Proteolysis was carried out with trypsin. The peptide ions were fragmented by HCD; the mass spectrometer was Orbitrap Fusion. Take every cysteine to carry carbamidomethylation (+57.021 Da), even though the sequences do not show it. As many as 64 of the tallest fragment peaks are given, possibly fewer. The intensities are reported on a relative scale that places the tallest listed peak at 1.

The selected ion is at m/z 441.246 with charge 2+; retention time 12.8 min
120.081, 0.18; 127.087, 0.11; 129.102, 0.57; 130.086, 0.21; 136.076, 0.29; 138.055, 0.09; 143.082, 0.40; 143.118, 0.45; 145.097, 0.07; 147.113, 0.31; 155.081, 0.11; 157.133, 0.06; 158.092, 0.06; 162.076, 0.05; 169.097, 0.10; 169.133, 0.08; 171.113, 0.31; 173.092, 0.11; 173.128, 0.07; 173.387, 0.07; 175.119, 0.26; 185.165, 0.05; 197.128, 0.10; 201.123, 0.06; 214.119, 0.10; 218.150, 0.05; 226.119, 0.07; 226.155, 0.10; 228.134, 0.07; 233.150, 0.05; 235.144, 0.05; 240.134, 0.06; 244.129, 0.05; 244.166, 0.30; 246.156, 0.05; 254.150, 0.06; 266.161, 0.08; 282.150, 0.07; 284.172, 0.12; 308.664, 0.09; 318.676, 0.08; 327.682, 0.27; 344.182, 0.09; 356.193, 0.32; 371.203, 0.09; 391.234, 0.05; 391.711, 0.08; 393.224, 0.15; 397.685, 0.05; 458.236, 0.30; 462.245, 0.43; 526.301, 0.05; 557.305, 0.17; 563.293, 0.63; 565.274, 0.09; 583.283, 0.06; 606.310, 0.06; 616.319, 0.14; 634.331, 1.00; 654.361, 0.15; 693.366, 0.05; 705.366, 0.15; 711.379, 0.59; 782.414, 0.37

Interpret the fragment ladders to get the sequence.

Precursor at m/z 441.246 and 2+, hence neutral mass 880.477 Da.

y-ion ladder, read starting at the C-terminus, from H2O plus a proton (19.018):
y1 147.113: +128.095 = K
y2 284.172: +137.059 = H
y3 371.203: +87.031 = S
y4 458.236: +87.033 = S
y5 557.305: +99.069 = V
y6 654.361: +97.056 = P
y7 711.379: +57.018 = G
y8 782.414: +71.035 = A
Remaining mass between the last y ion and MH+: 99.07 = V

b series, read from the N-terminus, beginning at a proton (1.007):
b2 171.113: +170.106 = a mass that would fit A + V, or G + L/I
b3 228.134: +57.021 = G

So the match is VAGPVSSHK, and its mass works out to 880.477 Da.

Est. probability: 99%
Assignments: 129.102 [y1-H2O], 130.086 [y1-NH3], 143.118 [a2], 147.113 [y1], 171.113 [b2], 226.119 [int AGP], 228.134 [b3], 254.150 [int GPV], 266.161 [y2-H2O], 284.172 [y2], 318.676 [y6-H2O^2], 327.682 [y6^2], 356.193 [y7^2], 371.203 [y3], 391.711 [y8^2], 458.236 [y4], 557.305 [y5], 654.361 [y6], 693.366 [y7-H2O], 711.379 [y7], 782.414 [y8]